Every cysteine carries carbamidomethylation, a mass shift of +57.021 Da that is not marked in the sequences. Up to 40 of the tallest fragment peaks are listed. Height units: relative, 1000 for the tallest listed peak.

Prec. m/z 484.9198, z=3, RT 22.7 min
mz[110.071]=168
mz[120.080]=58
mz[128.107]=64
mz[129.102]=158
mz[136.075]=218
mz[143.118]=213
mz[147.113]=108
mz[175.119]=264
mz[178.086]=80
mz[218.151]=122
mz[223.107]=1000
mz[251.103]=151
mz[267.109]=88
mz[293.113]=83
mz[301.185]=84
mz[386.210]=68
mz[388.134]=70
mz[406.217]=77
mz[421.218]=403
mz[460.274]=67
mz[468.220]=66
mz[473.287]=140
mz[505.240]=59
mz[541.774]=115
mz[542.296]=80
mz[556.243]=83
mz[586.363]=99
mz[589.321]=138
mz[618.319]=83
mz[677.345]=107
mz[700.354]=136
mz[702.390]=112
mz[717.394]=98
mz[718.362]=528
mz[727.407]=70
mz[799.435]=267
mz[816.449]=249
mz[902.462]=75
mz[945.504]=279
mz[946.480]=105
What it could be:
- VAAEHETEINALR [99%]
PTMs: none
Ion assignments:
- 175.119: y1
- 473.287: y4
- 586.363: y5
- 816.449: y7
- 945.504: y8
- 541.774: y9^2+
- 677.345: y12^2+
- 799.435: y7-NH3
- 143.118: a2
- 110.071: immonium H

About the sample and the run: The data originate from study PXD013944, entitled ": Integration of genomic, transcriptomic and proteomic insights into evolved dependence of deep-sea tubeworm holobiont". Conditions of this sample: organism: Paraescarpia echinospica with endosymbiont; material: trophosome; setting: deep-sea cold seep. The digest was prepared with trypsin. Run on LTQ Orbitrap.